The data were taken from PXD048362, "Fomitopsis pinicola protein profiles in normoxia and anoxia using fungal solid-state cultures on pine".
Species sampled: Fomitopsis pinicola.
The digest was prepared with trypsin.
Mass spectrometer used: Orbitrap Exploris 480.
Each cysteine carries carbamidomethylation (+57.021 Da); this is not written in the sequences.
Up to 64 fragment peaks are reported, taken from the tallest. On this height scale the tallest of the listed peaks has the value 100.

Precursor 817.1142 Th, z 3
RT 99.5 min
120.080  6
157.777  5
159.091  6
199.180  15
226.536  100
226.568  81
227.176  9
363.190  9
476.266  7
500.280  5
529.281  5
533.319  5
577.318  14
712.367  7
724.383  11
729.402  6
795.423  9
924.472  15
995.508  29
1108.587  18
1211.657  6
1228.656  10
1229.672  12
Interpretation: LIGNSMILGSLEILAEAFTLSEK, 99%
Bond coverage: 11 of 22; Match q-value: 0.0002; Neutral mass: 2448.321 Da
Interpreted peaks: {"120.08": "F immonium", "199.18": "a2", "227.18": "b2", "363.19": "y3", "476.27": "y4", "577.32": "y5", "712.37": "b7-NH3", "724.38": "y6", "729.40": "b7", "795.42": "y7", "924.47": "y8", "995.51": "y9", "1108.59": "y10", "1211.66": "b12-NH3", "1228.66": "b12"}